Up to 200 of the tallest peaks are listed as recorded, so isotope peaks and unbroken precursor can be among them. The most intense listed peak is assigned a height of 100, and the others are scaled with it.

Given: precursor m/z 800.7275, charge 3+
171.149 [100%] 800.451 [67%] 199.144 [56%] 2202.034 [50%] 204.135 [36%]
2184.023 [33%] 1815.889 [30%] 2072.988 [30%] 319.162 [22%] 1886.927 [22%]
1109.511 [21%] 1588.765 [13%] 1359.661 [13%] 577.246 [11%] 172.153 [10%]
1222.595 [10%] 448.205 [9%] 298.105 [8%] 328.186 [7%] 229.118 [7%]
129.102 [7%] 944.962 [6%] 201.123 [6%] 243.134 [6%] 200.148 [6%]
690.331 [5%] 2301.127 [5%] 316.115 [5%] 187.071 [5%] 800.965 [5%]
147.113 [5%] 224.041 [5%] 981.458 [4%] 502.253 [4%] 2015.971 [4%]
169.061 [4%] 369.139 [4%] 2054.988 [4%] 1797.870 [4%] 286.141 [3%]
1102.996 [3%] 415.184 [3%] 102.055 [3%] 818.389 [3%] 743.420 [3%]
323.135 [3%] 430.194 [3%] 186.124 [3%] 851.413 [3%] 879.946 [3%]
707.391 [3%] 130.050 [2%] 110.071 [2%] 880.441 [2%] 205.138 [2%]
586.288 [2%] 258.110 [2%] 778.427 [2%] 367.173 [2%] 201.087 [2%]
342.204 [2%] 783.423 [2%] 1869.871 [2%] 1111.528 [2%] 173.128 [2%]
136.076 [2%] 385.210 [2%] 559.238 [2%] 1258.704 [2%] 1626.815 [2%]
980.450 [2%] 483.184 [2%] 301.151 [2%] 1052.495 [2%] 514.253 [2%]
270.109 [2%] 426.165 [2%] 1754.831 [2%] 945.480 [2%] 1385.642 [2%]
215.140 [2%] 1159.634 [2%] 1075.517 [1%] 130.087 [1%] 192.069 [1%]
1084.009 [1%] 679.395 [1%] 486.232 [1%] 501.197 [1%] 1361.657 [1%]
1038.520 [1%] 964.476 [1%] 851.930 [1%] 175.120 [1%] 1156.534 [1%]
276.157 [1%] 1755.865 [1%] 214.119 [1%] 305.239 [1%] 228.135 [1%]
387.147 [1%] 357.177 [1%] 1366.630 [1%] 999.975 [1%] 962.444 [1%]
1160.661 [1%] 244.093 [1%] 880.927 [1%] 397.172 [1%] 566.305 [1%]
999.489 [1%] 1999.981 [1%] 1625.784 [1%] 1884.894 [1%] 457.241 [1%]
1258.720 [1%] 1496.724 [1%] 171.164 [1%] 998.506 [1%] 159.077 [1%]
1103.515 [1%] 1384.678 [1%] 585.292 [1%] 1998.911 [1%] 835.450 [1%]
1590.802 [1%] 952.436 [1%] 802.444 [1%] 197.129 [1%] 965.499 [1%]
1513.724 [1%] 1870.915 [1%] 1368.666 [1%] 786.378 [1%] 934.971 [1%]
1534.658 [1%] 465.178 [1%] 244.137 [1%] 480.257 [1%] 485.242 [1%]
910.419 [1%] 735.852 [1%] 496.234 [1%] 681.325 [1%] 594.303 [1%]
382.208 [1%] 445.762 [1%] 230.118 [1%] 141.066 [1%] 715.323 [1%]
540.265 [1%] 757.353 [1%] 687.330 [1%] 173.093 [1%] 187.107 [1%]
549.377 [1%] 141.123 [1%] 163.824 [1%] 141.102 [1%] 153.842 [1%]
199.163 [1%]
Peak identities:
| m/z | ion |
|---|---|
| 147.113 | y1 +K |
| 1815.889 | y15 |
| 1886.927 | y16 +A |
| 228.135 | b2 +LN |
| 514.253 | b5 +NAT |
| 585.292 | b6 +A |
| 1359.661 | b12 |
| 1496.724 | b13 +H |
| 962.444 | b17^2 |
| 129.102 | y1-H2O |
| 130.087 | y1-NH3 |
| 1797.870 | y15-H2O |
| 1869.871 | y16-NH3 |
| 934.971 | y16-H2O^2 |
| 102.055 | imm(E) |
| 110.071 | imm(H) |
Matches:
#1 LNNATAQM(ox)NRTQHALNETTQK (prob. 55%)
#2 VEVSSDTHQFYTGRQKFNEK (prob. 5%)
Different peptides fit this precursor.

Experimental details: Sample source (organism): Bacillus subtilis subsp. subtilis str. 168. Protein digestion was performed with trypsin. The experiment used Q Exactive as its mass spectrometer.